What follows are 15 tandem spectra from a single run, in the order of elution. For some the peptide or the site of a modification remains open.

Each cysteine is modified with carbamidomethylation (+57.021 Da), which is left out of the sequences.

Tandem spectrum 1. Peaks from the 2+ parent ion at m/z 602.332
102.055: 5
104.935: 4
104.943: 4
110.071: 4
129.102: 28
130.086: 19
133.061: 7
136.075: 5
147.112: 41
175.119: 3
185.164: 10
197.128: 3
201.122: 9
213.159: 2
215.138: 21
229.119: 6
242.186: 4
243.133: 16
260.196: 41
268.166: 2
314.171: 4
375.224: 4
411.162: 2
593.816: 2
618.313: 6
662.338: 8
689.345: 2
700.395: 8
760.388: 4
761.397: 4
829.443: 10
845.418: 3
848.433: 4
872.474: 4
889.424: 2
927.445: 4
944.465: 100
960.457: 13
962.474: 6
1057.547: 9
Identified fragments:
147.112 y1 +K
260.196 y2 +I
375.224 y3 +D
700.395 b6
829.443 b7 +E
944.465 b8 +D
1057.547 b9 +I
129.102 y1-H2O
130.086 y1-NH3
242.186 y2-H2O
927.445 b8-NH3
593.816 prec-NH3^2
197.128 internal LT-H2O
201.122 internal EV-CO
215.138 internal LT
229.119 internal EV
102.055 imm E
Top hit: RLTTEVEDIK
Estimated confidence: likely

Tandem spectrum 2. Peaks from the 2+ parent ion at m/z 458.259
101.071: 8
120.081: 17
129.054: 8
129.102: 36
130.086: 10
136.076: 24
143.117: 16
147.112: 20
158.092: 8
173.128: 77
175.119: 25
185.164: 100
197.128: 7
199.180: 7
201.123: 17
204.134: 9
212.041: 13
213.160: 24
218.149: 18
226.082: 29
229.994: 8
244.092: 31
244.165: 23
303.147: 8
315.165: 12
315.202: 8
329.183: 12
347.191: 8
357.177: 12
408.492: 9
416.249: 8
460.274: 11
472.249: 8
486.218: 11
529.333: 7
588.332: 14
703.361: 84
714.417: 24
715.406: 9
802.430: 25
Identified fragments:
147.112 y1 +K
218.149 y2 +A
347.191 y3 +E
460.274 y4 +L
588.332 y5 +Q
703.361 y6 +D
802.430 y7 +V
213.160 b2 +LV
129.102 y1-H2O
130.086 y1-NH3
201.123 y2-NH3
329.183 y3-H2O
185.164 a2
244.092 internal DQ
357.177 internal DQL
486.218 internal DQLE
101.071 imm Q
Top hit: LVDQLEAK
Estimated confidence: confident

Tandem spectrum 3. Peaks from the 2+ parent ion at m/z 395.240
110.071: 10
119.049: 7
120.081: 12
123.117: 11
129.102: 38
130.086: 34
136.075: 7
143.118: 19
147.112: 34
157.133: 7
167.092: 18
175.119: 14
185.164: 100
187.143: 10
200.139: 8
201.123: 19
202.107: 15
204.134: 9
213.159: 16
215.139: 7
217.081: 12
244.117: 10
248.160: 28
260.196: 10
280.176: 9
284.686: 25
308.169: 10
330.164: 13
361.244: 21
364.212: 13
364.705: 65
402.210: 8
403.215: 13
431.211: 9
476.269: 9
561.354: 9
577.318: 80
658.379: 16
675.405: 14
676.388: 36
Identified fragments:
147.112 y1 +K
248.160 y2 +T
361.244 y3 +L
476.269 y4 +D
577.318 y5 +T
676.388 y6 +V
213.159 b2 +LV
129.102 y1-H2O
130.086 y1-NH3
658.379 y6-H2O
185.164 a2
187.143 internal LT-CO
201.123 internal VT
215.139 internal LT
217.081 internal TD
330.164 internal TDL
431.211 internal TDLT
Top hit: LVTDLTK
Estimated confidence: probable

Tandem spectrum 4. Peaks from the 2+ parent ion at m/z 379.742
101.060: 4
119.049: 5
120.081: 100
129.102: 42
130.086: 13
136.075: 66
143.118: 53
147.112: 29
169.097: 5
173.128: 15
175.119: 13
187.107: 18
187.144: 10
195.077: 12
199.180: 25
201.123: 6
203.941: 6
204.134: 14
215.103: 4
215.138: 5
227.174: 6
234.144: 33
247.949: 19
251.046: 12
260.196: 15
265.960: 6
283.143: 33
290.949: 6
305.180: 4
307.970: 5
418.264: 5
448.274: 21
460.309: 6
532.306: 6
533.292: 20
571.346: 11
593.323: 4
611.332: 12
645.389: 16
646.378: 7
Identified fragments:
147.112 y1 +K
204.134 y2 +G
418.264 y4 +TI
532.306 y5 +N
645.389 y6 +L
227.174 b2 +IL
129.102 y1-H2O
130.086 y1-NH3
187.107 y2-NH3
201.123 y4-NH3^2
199.180 a2
Top hit: ILNTIGK
Estimated confidence: possible
Competing matches: ILNIGTK - unlikely
The evidence is split between these peptides.

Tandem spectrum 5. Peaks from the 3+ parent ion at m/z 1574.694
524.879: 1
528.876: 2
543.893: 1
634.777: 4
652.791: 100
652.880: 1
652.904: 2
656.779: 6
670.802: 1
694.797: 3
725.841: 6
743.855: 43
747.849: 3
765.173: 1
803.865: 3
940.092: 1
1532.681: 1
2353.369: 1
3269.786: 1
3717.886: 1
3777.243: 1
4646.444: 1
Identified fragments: none made
Top hit: unknown

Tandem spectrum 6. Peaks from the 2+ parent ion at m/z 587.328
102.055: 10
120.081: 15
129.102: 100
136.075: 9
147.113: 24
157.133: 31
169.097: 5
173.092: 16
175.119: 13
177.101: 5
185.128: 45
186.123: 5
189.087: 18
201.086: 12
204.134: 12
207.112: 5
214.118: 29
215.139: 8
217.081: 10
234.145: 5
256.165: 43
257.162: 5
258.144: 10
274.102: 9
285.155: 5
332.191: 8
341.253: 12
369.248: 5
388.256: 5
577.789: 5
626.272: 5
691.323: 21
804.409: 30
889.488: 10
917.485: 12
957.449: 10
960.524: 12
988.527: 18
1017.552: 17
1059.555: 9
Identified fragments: none made
Top hit: unidentified

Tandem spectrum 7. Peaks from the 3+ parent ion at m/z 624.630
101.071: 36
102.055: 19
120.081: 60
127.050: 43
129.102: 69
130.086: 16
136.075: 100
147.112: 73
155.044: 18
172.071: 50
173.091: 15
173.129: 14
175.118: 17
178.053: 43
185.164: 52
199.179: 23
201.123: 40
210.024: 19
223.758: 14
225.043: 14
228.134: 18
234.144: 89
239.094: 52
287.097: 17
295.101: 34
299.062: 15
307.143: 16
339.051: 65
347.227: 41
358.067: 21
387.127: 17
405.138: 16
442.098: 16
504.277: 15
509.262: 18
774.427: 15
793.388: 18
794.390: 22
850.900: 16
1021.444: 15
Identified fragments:
147.112 y1 +K
234.144 y2 +S
347.227 y3 +I
774.427 y7
793.388 y13^2
850.900 y14^2 +D
172.071 b2 +GN
287.097 b3 +D
129.102 y1-H2O
130.086 y1-NH3
155.044 b2-NH3
173.129 internal IS-CO
201.123 internal IS
101.071 imm Q
102.055 imm E
120.081 imm F
136.075 imm Y
Top hit: GNDYFRDETDQAIISK
Estimated confidence: probable

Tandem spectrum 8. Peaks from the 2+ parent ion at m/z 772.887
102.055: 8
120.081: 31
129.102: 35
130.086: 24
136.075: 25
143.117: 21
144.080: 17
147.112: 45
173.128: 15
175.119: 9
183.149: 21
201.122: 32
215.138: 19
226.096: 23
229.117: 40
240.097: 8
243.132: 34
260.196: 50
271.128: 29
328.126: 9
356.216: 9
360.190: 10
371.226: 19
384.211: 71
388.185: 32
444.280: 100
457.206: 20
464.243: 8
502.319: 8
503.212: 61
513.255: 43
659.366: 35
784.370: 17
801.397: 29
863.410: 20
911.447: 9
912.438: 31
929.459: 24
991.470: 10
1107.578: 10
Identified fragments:
147.112 y1 +K
260.196 y2 +I
444.280 y4 +PS
929.459 y8
388.185 b3 +(pyro)-QYI
503.212 b4 +D
129.102 y1-H2O
130.086 y1-NH3
911.447 y8-H2O
912.438 y8-NH3
360.190 a3
173.128 internal SI-CO
201.122 internal SI
229.117 internal ID
136.075 imm Y
Top hit: (pyro)-QYIDIQQNDPSIK
Estimated confidence: probable

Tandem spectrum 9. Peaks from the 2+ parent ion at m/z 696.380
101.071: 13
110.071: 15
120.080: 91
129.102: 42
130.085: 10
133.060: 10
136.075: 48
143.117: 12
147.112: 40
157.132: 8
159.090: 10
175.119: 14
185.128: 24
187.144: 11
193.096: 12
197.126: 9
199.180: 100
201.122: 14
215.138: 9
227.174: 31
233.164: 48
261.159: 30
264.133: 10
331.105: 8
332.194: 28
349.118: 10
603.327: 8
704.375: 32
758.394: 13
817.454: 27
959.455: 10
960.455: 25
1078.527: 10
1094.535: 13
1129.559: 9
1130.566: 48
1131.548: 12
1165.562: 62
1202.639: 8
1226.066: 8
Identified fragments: none made
Top hit: no reliable match

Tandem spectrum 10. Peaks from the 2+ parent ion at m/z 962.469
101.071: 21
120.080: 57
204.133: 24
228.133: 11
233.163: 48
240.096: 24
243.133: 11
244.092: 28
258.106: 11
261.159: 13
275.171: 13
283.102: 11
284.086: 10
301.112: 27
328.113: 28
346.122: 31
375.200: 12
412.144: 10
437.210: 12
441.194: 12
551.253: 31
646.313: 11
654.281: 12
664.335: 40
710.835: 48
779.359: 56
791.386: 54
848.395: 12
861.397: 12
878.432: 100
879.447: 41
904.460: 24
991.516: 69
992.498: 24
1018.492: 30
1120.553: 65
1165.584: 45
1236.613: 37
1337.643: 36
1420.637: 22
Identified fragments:
204.133 y2 +GK
275.171 y3 +A
791.386 y8
904.460 y9 +I
1165.584 y11 +FN
1236.613 y12 +A
346.122 b3 +EDT
328.113 b3-H2O
441.194 b4-H2O
375.200 internal FNI
101.071 imm Q
120.080 imm F
Top hit: EDTLQTAFNISDNSLAGK
Estimated confidence: probable

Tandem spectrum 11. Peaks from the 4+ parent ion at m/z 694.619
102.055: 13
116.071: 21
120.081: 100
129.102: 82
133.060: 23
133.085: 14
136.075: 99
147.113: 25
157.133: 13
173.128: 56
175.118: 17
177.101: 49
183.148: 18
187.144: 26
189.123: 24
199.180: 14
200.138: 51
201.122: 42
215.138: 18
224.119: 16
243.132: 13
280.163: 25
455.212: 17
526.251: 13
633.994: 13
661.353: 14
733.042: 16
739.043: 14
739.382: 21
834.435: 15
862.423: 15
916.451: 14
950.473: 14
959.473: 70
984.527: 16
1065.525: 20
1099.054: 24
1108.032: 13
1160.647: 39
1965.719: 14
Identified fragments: none made
Top hit: unknown

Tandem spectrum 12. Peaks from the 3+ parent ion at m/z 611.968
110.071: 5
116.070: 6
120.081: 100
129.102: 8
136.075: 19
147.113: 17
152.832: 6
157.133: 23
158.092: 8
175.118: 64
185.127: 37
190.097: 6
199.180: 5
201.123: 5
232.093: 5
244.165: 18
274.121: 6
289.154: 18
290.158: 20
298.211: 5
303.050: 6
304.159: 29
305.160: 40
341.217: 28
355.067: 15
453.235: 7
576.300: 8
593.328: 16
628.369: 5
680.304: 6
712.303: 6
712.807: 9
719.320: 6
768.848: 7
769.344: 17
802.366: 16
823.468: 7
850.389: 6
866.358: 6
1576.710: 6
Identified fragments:
175.118 y1 +R
304.159 y2 +E
719.320 y6
866.358 y7 +M(ox)
712.303 y11^2
768.848 y12^2 +L
185.127 b2 +LA
298.211 b3 +L
158.092 y1-NH3
802.366 y7-CH4SO
680.304 y11-CH4SO^2
157.133 a2
274.121 internal LC
110.071 imm H
120.081 imm F
712.807 y11^2+i
Top hit: LALLCLFHM(ox)VSNDER
Estimated confidence: likely

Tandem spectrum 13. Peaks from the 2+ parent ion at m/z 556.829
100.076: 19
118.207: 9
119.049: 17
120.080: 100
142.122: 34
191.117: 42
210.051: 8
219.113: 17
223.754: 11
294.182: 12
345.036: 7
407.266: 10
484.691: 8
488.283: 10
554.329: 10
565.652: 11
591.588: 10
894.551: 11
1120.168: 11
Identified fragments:
294.182 y2 +FK
407.266 y3 +L
554.329 y4 +F
894.551 y7 +LNL
219.113 b2 +FA
191.117 a2
120.080 imm F
Top hit: FALNLFLFK
Estimated confidence: probable

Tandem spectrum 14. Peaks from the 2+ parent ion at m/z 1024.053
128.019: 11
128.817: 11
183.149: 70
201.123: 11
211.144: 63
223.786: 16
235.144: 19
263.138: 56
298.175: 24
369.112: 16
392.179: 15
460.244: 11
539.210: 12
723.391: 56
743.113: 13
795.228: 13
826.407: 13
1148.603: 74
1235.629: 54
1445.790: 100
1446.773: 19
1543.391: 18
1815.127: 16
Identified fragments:
1148.603 y10
1235.629 y11 +S
1445.790 y13 +PL
723.391 y13^2
263.138 b2 +VY
392.179 b3 +E
235.144 a2
183.149 internal PL-CO
201.123 internal LS
211.144 internal PL
298.175 internal PLS
Top hit: VYEPLPLSPIDFSIDTIK
Estimated confidence: probable

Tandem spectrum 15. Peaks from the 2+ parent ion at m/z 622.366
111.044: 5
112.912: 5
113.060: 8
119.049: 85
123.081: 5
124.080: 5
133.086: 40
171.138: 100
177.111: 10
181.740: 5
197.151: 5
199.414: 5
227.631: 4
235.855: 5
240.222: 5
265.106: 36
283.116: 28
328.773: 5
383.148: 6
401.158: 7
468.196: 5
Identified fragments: none made
Top hit: none found

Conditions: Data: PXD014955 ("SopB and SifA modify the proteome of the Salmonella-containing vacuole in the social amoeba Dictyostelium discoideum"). Species listed for the study: Dictyostelium discoideum and Salmonella enterica subsp. enterica serovar Typhimurium str. 14028S. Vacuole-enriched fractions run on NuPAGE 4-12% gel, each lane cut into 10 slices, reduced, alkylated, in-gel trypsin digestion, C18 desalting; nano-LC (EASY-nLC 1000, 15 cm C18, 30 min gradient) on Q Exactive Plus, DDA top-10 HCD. The sample: fraction: gel slice 2. Protein digestion was performed with trypsin. Which fragmentation method? HCD.